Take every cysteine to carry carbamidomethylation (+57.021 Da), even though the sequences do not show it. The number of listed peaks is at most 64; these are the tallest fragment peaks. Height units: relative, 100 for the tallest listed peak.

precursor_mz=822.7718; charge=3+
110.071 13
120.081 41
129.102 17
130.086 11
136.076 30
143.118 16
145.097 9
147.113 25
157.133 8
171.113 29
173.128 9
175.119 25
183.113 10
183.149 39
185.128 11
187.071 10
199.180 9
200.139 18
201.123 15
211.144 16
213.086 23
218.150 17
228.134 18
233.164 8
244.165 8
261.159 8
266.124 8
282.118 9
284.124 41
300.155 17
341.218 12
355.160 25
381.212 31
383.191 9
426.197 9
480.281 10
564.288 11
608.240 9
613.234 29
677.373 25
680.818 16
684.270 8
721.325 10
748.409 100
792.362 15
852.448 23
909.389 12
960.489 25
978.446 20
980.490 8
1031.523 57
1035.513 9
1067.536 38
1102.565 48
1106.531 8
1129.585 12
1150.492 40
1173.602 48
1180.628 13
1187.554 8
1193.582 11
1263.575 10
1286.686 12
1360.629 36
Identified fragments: {"y1": 147.113, "y2": 218.150, "y3": 381.212, "y4": 480.281, "y8": 852.448, "y10": 1067.536, "y11": 1180.628, "b2": 266.124, "b5": 564.288, "b6": 677.373, "b7": 748.409, "b9": 960.489, "b10": 1031.523, "b11": 1102.565, "b12": 1173.602, "b13": 1286.686, "y1-H2O": 129.102, "y1-NH3": 130.086, "y2-H2O": 200.139, "y2-NH3": 201.123, "int LG-CO": 143.118, "int LA-CO": 157.133, "int LG": 171.113, "int LA": 185.128, "int DA": 187.071, "int PD": 213.086, "int APD": 284.124, "int APDA": 355.160, "int PDAAA": 426.197, "H immonium": 110.071, "Y immonium": 136.076}
Likeliest peptide: HQLGQLAPDAAALISQGDSLVYAK
Probability correct: 99%
Alternatives: -
Theoretical neutral mass: 2465.2914 Da
Precursor error: +0.9 ppm
Explained intensity: 60%
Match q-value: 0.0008
Measured neutral mass: 2465.294 Da
Order not fixed by the main ion series: H1-Q2, L3-Q5, P8-D9, S15-Q16, G17-L20

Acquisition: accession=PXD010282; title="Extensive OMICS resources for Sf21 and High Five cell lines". Species in the dataset: Spodoptera frugiperda and Trichoplusia ni. Conditions of this sample: strain: Sf21; material: cells; extract: tryptic peptides, high pH reversed-phase prefractionated; method: MaxQuant Andromeda peak list, HCD FTMS. The peptides come from proteins digested with trypsin. These are deconvoluted peaks, so an ion of higher charge, the precursor included, can appear at its 1+ m/z.